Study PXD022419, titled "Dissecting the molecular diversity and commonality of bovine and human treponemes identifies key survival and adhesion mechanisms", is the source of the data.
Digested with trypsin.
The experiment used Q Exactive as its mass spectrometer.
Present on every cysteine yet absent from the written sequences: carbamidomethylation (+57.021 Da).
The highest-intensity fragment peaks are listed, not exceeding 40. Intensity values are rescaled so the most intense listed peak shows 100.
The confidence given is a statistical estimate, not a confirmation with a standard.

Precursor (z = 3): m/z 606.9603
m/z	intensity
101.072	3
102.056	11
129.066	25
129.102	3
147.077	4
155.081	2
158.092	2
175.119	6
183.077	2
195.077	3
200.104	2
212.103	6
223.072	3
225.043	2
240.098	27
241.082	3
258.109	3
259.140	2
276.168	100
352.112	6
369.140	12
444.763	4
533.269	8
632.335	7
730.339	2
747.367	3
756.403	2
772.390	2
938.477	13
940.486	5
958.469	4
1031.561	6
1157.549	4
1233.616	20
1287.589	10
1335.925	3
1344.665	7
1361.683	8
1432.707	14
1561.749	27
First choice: EQEAQSDRKDVAADTR [0.99]
PTMs: none | Backbone bonds with an ion: 10 of 15 | From protein: P83100 family protein (HMPREF9195_00864, A0AA87NV34)
Labelled peaks:
  175.119 y1
  276.168 y2
  533.269 y5
  632.335 y6
  747.367 y7
  1031.561 y9
  1233.616 y11
  1361.683 y12
  1432.707 y13
  1561.749 y14
  258.109 b2
  158.092 y1-NH3
  259.140 y2-NH3
  730.339 y7-NH3
  1344.665 y12-NH3
  772.390 y14-H2O++
  240.098 b2-H2O
  241.082 b2-NH3
  369.140 b3-H2O
  102.056 a1
  200.104 internal AQ
  101.072 imm Q